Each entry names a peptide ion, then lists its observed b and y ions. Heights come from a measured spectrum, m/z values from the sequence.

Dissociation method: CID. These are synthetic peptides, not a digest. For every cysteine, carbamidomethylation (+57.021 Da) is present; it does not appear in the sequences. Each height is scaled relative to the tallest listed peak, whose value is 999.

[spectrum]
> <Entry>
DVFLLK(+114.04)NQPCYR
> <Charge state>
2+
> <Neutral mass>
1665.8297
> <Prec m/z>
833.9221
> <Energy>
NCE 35
1492.725:40 [b11] 1329.662:10 [b10] 1192.589:140 [y8] 1169.631:10 [b9] 1079.505:280 [y7] 1072.579:250 [b8] 944.520:60 [b7] 776.409:190 [y11++] 746.866:40 [b11++] 726.874:190 [y10++]
723.324:170 [y5] 665.335:10 [b10++] 653.340:70 [y9++] 596.798:30 [y8++] 595.266:999 [y4] 588.339:150 [b5] 585.319:10 [b9++] 540.256:10 [y7++] 498.213:50 [y3] 475.255:100 [b4]
419.187:10 [y6++] 362.171:140 [b3] 338.182:20 [y2]

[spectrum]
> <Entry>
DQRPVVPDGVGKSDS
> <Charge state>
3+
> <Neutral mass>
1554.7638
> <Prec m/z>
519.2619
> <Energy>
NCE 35
861.395:70 [y9] 764.342:20 [y8] 725.868:30 [b14++] 695.383:410 [b6] 656.846:30 [y13++] 649.315:30 [y7] 596.315:50 [b5] 532.280:70 [b10++] 493.225:110 [y5] 482.746:20 [b9++]
480.735:30 [y10++] 454.235:20 [b8++] 431.201:999 [y9++] 396.722:40 [b7++] 348.195:80 [b6++]

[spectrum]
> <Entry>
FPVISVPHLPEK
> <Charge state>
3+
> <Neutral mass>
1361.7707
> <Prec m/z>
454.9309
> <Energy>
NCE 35
1019.588:31 [y9] 906.504:250 [y8] 819.472:31 [y7] 720.404:531 [y6] 643.381:62 [b6] 623.351:62 [y5] 608.840:999 [b11++] 559.832:843 [y10++] 544.313:62 [b5] 510.298:468 [y9++]
495.792:62 [b9++] 486.292:156 [y4] 439.250:187 [b8++] 410.240:62 [y7++] 373.208:281 [y3] 360.706:624 [y6++] 344.197:125 [b3] 245.128:250 [b2] 147.113:31 [y1]

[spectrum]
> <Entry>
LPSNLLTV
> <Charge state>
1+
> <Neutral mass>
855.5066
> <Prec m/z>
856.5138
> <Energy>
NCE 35
743.430:160 [y7] 739.435:679 [b7] 646.377:20 [y6] 638.387:999 [b6] 525.303:879 [b5] 412.219:400 [b4] 298.176:20 [b3]

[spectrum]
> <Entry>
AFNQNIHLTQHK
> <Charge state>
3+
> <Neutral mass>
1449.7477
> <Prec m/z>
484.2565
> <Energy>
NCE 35
763.421:23 [y6] 690.363:256 [y11++] 652.828:46 [b11++] 626.362:46 [y5] 616.828:999 [y10++] 559.807:163 [y9++] 513.278:46 [y4] 495.778:93 [y8++] 461.214:395 [b4] 438.756:23 [y7++]
412.230:163 [y3] 382.214:46 [y6++] 333.156:23 [b3] 219.113:349 [b2]

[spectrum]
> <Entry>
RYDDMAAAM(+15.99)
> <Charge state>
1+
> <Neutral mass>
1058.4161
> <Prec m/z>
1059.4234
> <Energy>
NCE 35
894.377:779 [b8] 823.340:340 [b7] 752.303:50 [b6] 681.266:60 [b5] 550.226:999 [b4] 435.199:370 [b3] 320.172:20 [b2]

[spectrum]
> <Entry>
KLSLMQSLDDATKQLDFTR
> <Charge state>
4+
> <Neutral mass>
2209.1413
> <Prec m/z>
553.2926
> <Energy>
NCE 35
901.518:44 [b8] 894.464:33 [b16++] 836.951:44 [b15++] 819.410:89 [y14++] 788.433:111 [b7] 780.409:433 [b14++] 779.405:33 [y6] 755.381:588 [y13++] 716.379:155 [b13++] 711.865:278 [y12++]
701.401:111 [b6] 694.689:55 [y18+++] 679.350:33 [b18+++] 655.323:999 [y11++] 652.332:55 [b12++] 651.346:133 [y5] 627.984:55 [y16+++] 601.808:67 [b11++] 597.809:278 [y10++] 596.645:155 [b16+++]
590.289:133 [y15+++] 573.343:211 [b5] 566.289:89 [b10++] 558.303:33 [b15+++] 540.296:843 [y9++] 538.262:344 [y4] 520.608:122 [b14+++] 508.776:300 [b9++] 504.777:200 [y8++] 503.923:89 [y13+++]
477.922:55 [b13+++] 474.912:155 [y12+++] 454.253:78 [y7++] 451.262:178 [b8++] 442.302:400 [b4] 437.218:322 [y11+++] 423.235:166 [y3] 398.875:33 [y10+++] 394.720:89 [b7++] 390.206:33 [y6++]
351.204:89 [b6++] 336.854:22 [y8+++] 329.218:22 [b3] 326.177:33 [y5++] 287.175:22 [b5++] 276.167:22 [y2] 269.635:22 [y4++] 242.186:22 [b2] 175.119:22 [y1]

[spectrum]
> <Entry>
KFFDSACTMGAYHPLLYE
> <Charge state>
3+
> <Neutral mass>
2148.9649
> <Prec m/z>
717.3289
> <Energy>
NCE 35
1088.454:10 [b9] 1062.526:40 [y9] 1011.442:30 [y17++] 1005.504:10 [y8] 1001.963:769 [b17++] 957.413:20 [b8] 937.908:20 [y16++] 934.467:40 [y7] 920.431:999 [b16++] 863.889:120 [b15++]
771.404:20 [y6] 758.821:90 [b13++] 727.826:10 [y12++] 696.335:40 [b6] 690.292:50 [b12++] 634.345:40 [y5] 625.298:20 [b5] 608.760:30 [b11++] 597.287:20 [y10++] 573.241:20 [b10++]
544.731:20 [b9++] 531.766:10 [y9++] 424.208:20 [y3] 311.124:140 [y2]

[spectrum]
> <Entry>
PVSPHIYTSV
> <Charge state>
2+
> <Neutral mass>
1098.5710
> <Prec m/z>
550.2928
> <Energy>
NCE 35
1002.525:50 [y9] 982.499:260 [b9] 903.457:689 [y8] 895.467:410 [b8] 816.425:210 [y7] 794.420:440 [b7] 719.372:100 [y6] 631.356:939 [b6] 582.313:80 [y5] 518.272:470 [b5]
501.766:30 [y9++] 491.753:999 [b9++] 469.229:609 [y4] 452.232:50 [y8++] 448.237:350 [b8++] 408.716:30 [y7++] 397.713:260 [b7++] 381.213:30 [b4] 360.190:10 [y6++] 316.182:70 [b6++]
306.166:130 [y3] 284.160:130 [b3] 205.118:280 [y2] 197.128:190 [b2]

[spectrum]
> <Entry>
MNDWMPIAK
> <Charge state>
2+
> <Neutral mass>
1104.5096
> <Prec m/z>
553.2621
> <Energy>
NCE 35
974.476:294 [y8] 959.411:353 [b8] 888.374:118 [b7] 860.433:999 [y7] 775.290:59 [b6] 745.407:940 [y6] 678.237:411 [b5] 559.327:529 [y5] 547.197:118 [b4] 487.742:353 [y8++]
430.720:176 [y7++] 428.287:999 [y4] 373.207:118 [y6++] 361.118:411 [b3] 331.234:118 [y3] 280.167:59 [y5++] 246.091:235 [b2] 218.150:59 [y2]

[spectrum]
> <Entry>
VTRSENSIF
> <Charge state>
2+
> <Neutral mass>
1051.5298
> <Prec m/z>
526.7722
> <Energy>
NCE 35
887.458:662 [b8] 852.421:35 [y7] 774.374:221 [b7] 696.320:23 [y6] 687.342:93 [b6] 573.299:70 [b5] 480.245:12 [y4] 444.257:999 [b4] 426.714:244 [y7++] 387.691:70 [b7++]
366.202:12 [y3] 357.224:58 [b3] 344.175:23 [b6++] 279.170:58 [y2] 201.123:35 [b2] 166.086:221 [y1]

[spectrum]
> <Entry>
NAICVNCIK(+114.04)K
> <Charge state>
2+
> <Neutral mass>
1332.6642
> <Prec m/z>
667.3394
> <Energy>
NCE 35
1187.566:250 [b9] 1148.591:110 [y8] 1035.507:999 [y7] 945.428:50 [b8] 875.477:340 [y6] 832.344:30 [b7] 776.408:480 [y5] 610.318:460 [y9++] 594.287:20 [b9++] 574.799:739 [y8++]
558.270:120 [b5] 518.257:260 [y7++] 502.335:70 [y3] 459.202:60 [b4] 438.242:20 [y6++] 389.251:150 [y2] 299.171:350 [b3]